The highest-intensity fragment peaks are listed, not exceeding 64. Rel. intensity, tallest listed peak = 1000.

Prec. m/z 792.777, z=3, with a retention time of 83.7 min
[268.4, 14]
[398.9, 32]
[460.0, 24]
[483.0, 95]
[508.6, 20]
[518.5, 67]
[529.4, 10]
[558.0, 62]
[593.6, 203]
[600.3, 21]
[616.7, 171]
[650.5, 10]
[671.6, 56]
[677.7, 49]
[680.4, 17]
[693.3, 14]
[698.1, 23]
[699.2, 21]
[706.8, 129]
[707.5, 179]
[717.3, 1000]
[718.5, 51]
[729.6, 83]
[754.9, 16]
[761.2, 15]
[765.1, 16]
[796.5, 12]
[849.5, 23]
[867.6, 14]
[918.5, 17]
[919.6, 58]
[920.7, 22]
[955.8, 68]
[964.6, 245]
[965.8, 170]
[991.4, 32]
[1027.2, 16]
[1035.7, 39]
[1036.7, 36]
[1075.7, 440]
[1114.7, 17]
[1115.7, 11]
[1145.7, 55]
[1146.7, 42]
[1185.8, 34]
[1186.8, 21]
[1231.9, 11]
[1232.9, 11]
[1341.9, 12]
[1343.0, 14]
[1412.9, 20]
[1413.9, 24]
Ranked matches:
1. NLPAAGRPAAPEPVAPAPVAASVPR 99%
Calculated mass: 2375.3074 Da; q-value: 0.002; Organism: Paratrimastix pyriformis
Annotation: 398.9 is y8++, 483.0 is y10++, 518.5 is y11++, 600.3 is y6, 616.7 is y13++, 671.6 is b14++, 698.1 is b15-H2O++, 706.8 is b15++, 717.3 is y23+++, 729.6 is y15++, 919.6 is b10, 920.7 is b10 M+1, 955.8 is y20++, 964.6 is y10, 965.8 is y10 M+1, 991.4 is y21++, 1035.7 is y11, 1145.7 is b12, 1146.7 is b12 M+1, 1341.9 is b14, 1412.9 is b15

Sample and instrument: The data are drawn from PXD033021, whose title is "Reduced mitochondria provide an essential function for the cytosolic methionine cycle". Sample source (organism): Paratrimastix pyriformis. The sample: material: cells; tmt channels: differential centrifugation subcellular fractions (LOPIT). Proteolysis was carried out with trypsin. The instrument in this experiment was Orbitrap Fusion; ions were fragmented by CID. Fragment masses are of low resolution, good to about 0.5 m/z.